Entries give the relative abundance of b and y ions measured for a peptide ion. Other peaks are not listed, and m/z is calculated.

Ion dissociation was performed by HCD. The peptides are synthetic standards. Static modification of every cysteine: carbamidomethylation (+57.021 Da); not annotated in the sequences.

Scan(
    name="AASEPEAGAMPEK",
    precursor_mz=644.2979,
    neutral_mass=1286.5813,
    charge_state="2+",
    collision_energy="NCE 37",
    mz=[143.081, 147.113, 230.114, 276.155, 359.156, 373.208, 456.209, 465.223, 504.249, 575.286, 632.307, 703.344, 784.347, 832.387, 929.440, 1058.482, 1145.514],
    intensity=[43, 13, 27, 8, 3, 100, 3, 36, 25, 5, 24, 44, 1, 20, 76, 3, 5],
    annotation=["b2", "y1", "b3", "y2", "b4", "y3", "b5", "y9²⁺", "y4", "y5", "y6", "y7", "b9", "y8", "y9", "y10", "y11"]
)

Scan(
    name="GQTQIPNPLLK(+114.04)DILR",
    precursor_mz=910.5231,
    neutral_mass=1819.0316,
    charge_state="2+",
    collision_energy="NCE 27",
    mz=[175.119, 186.087, 287.135, 401.287, 415.194, 516.314, 528.278, 541.340, 646.888, 703.430, 739.373, 758.452, 767.459, 817.983, 871.536, 1081.673, 1195.716, 1292.769, 1405.853, 1533.911],
    intensity=[3, 6, 4, 2, 11, 2, 17, 2, 10, 5, 4, 4, 1, 3, 3, 10, 3, 100, 6, 1],
    annotation=["y1", "b2", "b3", "y3", "b4", "y4", "b5", "y8²⁺", "y10²⁺", "y11²⁺", "b7", "y5", "y12²⁺", "y13²⁺", "y6", "y8", "y9", "y10", "y11", "y12"]
)

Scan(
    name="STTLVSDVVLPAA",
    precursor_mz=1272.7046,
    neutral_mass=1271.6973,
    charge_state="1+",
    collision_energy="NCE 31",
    mz=[258.145, 371.229, 403.219, 502.287, 704.346, 803.415, 902.483],
    intensity=[53, 22, 56, 83, 73, 100, 42],
    annotation=["y3", "y4", "b4", "b5", "b7", "b8", "b9"]
)

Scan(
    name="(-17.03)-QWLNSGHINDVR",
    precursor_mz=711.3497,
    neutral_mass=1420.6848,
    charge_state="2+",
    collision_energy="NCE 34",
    mz=[175.119, 274.187, 298.119, 377.204, 389.214, 405.714, 411.203, 449.230, 503.257, 506.252, 525.246, 562.794, 612.278, 616.341, 753.400, 806.358, 810.422, 897.454, 919.442, 1011.497, 1124.581, 1148.512],
    intensity=[24, 100, 10, 7, 6, 3, 9, 8, 25, 9, 3, 4, 4, 26, 18, 13, 28, 24, 4, 22, 3, 11],
    annotation=["y1", "y2", "b2", "y6²⁺", "y3", "y7²⁺", "b3", "y8²⁺", "y4", "y9²⁺", "b4", "y10²⁺", "b5", "y5", "y6", "b7", "y7", "y8", "b8", "y9", "y10", "b10"]
)

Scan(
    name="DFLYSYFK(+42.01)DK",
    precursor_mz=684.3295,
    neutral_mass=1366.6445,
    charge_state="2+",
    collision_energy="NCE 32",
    mz=[147.113, 262.140, 263.103, 376.187, 432.245, 579.314, 742.377, 829.409, 992.472, 1105.556],
    intensity=[4, 7, 94, 20, 22, 27, 28, 95, 100, 36],
    annotation=["y1", "y2", "b2", "b3", "y3", "y4", "y5", "y6", "y7", "y8"]
)

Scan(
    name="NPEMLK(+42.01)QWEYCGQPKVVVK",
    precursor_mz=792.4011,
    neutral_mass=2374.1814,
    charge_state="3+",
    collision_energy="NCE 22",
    mz=[147.113, 212.103, 341.146, 472.186, 585.270, 589.324, 653.845, 669.466, 746.884, 755.376, 810.914, 895.967, 952.509, 1018.029, 1065.511, 1082.550],
    intensity=[24, 39, 24, 31, 24, 30, 34, 10, 59, 34, 72, 100, 72, 97, 10, 35],
    annotation=["y1", "b2", "b3", "b4", "b5", "y10²⁺", "y11²⁺", "y6", "y12²⁺", "b6", "y13²⁺", "y14²⁺", "y15²⁺", "y16²⁺", "b17²⁺", "y17²⁺"]
)

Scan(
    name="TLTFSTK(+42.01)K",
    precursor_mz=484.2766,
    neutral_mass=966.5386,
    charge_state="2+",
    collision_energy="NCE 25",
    mz=[147.113, 215.139, 316.187, 317.218, 377.211, 418.266, 433.753, 505.298, 652.366, 753.414, 866.498],
    intensity=[2, 41, 9, 3, 7, 4, 2, 21, 25, 100, 2],
    annotation=["y1", "b2", "b3", "y2", "y6²⁺", "y3", "y7²⁺", "y4", "y5", "y6", "y7"]
)

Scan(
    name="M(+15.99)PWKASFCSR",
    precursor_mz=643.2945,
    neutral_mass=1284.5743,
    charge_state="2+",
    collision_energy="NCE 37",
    mz=[175.119, 245.095, 262.151, 422.182, 428.211, 431.175, 521.250, 569.250, 569.777, 656.282, 727.319, 855.414, 1041.493, 1138.546],
    intensity=[23, 7, 5, 4, 8, 9, 5, 9, 8, 38, 100, 72, 32, 8],
    annotation=["y1", "b2", "y2", "y3", "y7²⁺", "b3", "y8²⁺", "y4", "y9²⁺", "y5", "y6", "y7", "y8", "y9"]
)

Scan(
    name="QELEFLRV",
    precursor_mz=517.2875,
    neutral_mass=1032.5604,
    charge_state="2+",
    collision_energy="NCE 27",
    mz=[258.108, 274.187, 387.271, 388.737, 458.748, 534.340, 663.382, 776.466],
    intensity=[27, 24, 35, 13, 25, 100, 68, 88],
    annotation=["b2", "y2", "y3", "y6²⁺", "b7²⁺", "y4", "y5", "y6"]
)